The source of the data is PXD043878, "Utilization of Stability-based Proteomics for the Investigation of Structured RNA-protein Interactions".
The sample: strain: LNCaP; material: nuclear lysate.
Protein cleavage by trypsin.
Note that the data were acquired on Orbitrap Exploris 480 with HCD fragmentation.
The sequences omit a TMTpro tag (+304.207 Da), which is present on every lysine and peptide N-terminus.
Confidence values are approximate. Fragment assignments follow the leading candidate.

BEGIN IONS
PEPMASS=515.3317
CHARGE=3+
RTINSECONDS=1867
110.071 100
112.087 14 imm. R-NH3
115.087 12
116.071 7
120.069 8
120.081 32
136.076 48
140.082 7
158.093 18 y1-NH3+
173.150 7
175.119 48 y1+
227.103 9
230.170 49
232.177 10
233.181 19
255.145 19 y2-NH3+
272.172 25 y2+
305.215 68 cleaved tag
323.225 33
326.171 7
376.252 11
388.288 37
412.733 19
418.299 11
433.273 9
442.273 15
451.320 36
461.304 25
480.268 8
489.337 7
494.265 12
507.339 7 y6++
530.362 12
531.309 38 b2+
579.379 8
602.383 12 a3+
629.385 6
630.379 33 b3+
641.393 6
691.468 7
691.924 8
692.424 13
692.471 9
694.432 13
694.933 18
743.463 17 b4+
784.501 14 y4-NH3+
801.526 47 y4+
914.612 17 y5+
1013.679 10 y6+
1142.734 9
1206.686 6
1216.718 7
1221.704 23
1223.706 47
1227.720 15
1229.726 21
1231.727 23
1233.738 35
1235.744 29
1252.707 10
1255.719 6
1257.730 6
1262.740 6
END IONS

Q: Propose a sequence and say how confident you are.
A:
1. PEVLPKPR 99%

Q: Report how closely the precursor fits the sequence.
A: The theoretical m/z is 515.3320, which gives an error of -0.7 ppm.

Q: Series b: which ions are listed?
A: b2, b3 and b4.

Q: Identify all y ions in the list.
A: y1, y2, y4, y5 and y6.

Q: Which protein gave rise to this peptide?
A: Cytochrome c oxidase subunit 6C (COX6C, P09669), residues 3 to 10.